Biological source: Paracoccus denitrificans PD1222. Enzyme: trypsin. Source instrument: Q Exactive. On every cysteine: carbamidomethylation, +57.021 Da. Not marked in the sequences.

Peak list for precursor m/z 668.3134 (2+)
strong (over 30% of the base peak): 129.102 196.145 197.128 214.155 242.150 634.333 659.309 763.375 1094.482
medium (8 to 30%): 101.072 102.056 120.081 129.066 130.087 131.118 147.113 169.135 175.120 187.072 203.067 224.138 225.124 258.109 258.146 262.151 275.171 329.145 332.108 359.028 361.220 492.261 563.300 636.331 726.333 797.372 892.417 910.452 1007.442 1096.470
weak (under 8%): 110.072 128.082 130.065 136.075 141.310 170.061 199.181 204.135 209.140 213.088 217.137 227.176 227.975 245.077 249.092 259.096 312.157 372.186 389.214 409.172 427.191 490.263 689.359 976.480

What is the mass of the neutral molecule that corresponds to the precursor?
From (m/z − 1.00728) × 2 we get 1334.612 Da.

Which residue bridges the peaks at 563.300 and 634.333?
The interval measures 71.033 and matches alanine (A), residue mass 71.037.

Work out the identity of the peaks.
a1 101.07
imm(E) 102.06
y1 175.12
SD internal 203.07
a2 214.16
b2-H2O 224.14
b2-NH3 225.12
b2 242.15
DE internal 245.08
y2 262.15
b3-NH3 312.16
SDE internal 332.11
y3 361.22
y4 492.26
y5 563.30
y6 634.33
precursor-H2O^2+ 659.31
y7 763.38
y8 892.42
y9 1007.44
y10 1094.48

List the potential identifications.
QISDEEAAMVSR [almost certain]

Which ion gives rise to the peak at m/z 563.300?
At m/z 563.300: y5, corresponding to the last 5 residues (AMVSR), charge 1+.

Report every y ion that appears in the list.
y1, y2, y3, y4, y5, y6, y7, y8, y9 and y10.